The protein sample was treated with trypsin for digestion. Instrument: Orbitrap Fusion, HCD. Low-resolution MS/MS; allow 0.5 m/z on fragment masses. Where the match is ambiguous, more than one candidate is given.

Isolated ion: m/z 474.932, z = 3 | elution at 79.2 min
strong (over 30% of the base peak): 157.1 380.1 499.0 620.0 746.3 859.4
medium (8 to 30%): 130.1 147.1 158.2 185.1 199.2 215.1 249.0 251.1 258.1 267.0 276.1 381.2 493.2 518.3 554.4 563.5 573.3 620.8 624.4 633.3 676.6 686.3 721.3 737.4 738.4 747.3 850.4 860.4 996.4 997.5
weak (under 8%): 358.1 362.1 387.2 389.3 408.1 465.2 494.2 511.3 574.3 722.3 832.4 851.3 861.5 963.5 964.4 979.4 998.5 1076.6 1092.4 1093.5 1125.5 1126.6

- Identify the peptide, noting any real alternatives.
  ALLEHLIDELEK
Est. probability: 99%

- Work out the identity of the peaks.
  147.1,y1
157.1,a2
185.1,b2
258.1,y2-H2O
276.1,y2
389.3,y3
499.0,y8(2+)
518.3,y4
554.4,y9-H2O(2+)
563.5,y9(2+)
620.0,y10(2+)
633.3,y5
676.6,y11(2+)
746.3,y6
747.3,y6 isotope
859.4,y7
860.4,y7 isotope
996.4,y8
997.5,y8 isotope
1125.5,y9
1126.6,y9 isotope

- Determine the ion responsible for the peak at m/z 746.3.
  Ion y6 is the peak at m/z 746.3: the last 6 residues (IDELEK), charge 1+.

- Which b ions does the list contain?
  b2.

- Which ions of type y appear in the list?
  y1, y2, y3, y4, y5, y6, y7, y8, y9, y10 and y11.

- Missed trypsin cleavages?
  None were missed.